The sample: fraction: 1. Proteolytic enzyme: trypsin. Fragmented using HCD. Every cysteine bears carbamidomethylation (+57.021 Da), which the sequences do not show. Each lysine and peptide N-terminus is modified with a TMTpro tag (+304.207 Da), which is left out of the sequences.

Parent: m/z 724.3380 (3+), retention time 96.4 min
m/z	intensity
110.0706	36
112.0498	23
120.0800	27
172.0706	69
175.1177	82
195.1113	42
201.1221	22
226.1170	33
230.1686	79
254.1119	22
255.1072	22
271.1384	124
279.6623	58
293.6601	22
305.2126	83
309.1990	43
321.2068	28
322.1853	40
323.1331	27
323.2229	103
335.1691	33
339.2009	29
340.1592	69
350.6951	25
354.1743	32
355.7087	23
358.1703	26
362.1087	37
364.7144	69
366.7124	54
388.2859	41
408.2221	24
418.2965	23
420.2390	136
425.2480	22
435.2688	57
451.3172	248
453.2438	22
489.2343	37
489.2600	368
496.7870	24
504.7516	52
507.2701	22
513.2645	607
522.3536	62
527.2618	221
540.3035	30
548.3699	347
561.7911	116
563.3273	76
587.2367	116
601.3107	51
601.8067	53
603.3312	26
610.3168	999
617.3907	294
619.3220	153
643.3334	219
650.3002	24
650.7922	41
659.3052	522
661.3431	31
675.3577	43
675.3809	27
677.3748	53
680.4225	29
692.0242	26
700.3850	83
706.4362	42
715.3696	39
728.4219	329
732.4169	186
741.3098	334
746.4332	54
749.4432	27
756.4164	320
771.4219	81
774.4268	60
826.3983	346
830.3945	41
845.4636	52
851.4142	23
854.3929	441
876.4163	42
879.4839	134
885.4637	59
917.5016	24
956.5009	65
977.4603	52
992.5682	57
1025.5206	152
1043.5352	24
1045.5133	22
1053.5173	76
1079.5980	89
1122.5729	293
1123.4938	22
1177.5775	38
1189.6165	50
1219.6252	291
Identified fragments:
  110.0706 imm H
  120.0800 imm F
  175.1177 y(1)
  195.1113 internal PP
  305.2126 intact tag
  322.1853 y(2)
  350.6951 y(5)^2
  362.1087 internal PPS(ph)
  420.2390 b(1)
  435.2688 y(3)
  489.2600 b(2)-H3PO4
  513.2645 y(9)-H3PO4^2
  561.7911 y(10)-H3PO4^2
  563.3273 y(4)
  587.2367 b(2)
  610.3168 y(11)-H3PO4^2
  643.3334 b(4)-H3PO4
  650.3002 y(11)-H2O^2
  650.7922 y(11)-NH3^2
  659.3052 y(11)^2
  700.3850 y(5)
  741.3098 b(4)
  756.4164 b(5)-H3PO4
  771.4219 y(6)
  826.3983 a(5)
  854.3929 b(5)
  876.4163 b(14)-H3PO4^2
  885.4637 y(7)
  956.5009 y(8)
  1025.5206 y(9)-H3PO4
  1122.5729 y(10)-H3PO4
  1123.4938 y(9)
  1219.6252 y(11)-H3PO4
Candidate: DS(ph)PGIPPS(ph)ANAHQLFR, 0.99
Elemental formula: C83[13C]7H142N24[15N]2O32P2
Calculated mass: 2169.9934 Da
Explained intensity: 58%
Cleavages seen: 13 of 15
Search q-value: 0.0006
Residues whose order the peaks leave open: P3-G4